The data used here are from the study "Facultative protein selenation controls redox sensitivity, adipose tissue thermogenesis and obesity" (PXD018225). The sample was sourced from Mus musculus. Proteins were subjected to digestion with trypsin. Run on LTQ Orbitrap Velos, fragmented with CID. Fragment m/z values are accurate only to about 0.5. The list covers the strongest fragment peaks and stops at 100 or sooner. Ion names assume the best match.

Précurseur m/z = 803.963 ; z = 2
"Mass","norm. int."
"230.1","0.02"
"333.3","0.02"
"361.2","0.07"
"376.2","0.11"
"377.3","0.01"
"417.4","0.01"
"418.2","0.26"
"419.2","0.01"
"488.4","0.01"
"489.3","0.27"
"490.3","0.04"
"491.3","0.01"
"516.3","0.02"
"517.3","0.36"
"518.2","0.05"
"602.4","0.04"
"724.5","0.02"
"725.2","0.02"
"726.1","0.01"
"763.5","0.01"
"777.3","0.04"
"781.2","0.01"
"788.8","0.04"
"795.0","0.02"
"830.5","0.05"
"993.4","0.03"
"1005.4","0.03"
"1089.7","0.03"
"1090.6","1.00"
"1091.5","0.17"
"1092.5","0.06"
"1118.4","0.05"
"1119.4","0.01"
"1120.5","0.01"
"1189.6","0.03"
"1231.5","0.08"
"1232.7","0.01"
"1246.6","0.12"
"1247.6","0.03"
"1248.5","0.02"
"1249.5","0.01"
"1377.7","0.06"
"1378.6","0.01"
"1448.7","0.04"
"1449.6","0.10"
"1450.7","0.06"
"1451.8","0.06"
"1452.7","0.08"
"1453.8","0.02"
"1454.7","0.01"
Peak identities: {"y1 +K(tmt)": 376.2, "y3 +II": 602.4, "y4 +C(nem)": 830.5, "y6 +PY": 1090.6, "y7 +V": 1189.6, "y8 +G": 1246.6, "b1 +(tmt)-M": 361.2, "b2 +G": 418.2, "b3 +V": 517.3, "b5 +PY": 777.3, "b6 +C(nem)": 1005.4, "b7 +I": 1118.4, "b8 +I": 1231.5, "y2 or a3": 489.3, "y1 M+1": 377.3, "b2 M+1": 419.2, "b3 M+1": 518.2, "y6 M+1": 1091.5, "b7 M+1": 1119.4, "y8 M+1": 1247.6}
Sequences that fit: {"(tmt)-MGVPYC(nem)IIK(tmt)": "99%"}
Calculated mass: 1605.9028 Da; Explained intensity: 76%; Observed mass: 1605.911 Da; Order taken from the database: P4-Y5